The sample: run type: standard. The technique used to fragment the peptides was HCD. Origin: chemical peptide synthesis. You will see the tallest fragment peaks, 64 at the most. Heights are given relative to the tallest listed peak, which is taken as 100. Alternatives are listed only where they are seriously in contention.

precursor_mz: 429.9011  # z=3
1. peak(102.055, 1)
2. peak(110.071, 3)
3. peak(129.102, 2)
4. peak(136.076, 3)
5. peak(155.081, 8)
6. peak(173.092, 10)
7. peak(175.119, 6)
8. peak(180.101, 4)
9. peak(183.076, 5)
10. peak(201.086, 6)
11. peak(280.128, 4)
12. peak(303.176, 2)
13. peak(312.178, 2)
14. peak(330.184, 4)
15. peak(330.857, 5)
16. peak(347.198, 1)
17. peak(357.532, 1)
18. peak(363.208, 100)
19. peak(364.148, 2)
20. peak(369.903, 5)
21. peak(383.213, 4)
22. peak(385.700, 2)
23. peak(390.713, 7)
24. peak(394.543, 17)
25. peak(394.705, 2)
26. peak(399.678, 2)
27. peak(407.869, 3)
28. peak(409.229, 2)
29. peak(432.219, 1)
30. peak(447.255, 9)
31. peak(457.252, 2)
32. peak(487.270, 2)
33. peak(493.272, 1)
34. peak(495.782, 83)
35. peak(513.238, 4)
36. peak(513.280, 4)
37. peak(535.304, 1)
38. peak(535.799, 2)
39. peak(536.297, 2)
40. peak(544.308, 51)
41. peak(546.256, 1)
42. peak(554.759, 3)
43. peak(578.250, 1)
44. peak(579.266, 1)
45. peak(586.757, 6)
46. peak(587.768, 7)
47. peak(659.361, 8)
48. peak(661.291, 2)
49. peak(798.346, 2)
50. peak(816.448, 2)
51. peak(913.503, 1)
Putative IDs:
* EAPPLSQRPHR - 0.99
Bonds covered: 8 of 10
Ion assignments: 175.119 [y1]; 312.178 [y2]; 409.229 [y3]; 347.198 [y5²⁺]; 390.713 [y6²⁺]; 447.255 [y7²⁺]; 495.782 [y8²⁺]; 330.857 [y8³⁺]; 544.308 [y9²⁺]; 363.208 [y9³⁺]; 201.086 [b2]; 487.270 [y8-NH3²⁺]; 535.304 [y9-H2O²⁺]; 535.799 [y9-NH3²⁺]; 183.076 [b2-H2O]; 280.128 [b3-H2O]; 102.055 [a1]; 173.092 [a2]; 110.071 [imm(H)]; 536.297 [y9-NH3²⁺ iso1]